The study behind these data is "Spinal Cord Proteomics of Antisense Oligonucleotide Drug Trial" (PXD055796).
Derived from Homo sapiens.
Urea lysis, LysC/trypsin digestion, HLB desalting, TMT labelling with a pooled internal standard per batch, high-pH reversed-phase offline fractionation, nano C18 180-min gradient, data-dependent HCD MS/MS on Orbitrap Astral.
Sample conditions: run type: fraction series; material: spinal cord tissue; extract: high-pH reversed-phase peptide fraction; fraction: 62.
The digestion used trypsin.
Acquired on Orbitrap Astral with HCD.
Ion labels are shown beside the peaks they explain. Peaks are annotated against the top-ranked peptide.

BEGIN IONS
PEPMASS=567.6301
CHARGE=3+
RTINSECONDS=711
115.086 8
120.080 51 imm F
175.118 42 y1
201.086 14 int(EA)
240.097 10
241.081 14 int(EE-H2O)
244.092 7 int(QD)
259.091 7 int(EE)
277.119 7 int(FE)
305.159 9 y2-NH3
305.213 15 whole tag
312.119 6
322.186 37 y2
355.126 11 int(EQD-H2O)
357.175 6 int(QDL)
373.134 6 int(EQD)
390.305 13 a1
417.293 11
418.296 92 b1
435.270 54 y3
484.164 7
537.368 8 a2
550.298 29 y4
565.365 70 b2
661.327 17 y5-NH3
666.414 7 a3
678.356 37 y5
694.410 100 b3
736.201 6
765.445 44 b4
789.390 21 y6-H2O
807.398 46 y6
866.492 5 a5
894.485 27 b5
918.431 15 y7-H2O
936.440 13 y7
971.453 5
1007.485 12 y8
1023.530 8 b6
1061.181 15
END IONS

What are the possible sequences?
(tmtpro)-LFEAEEQDLFR
Estimated probability: 0.99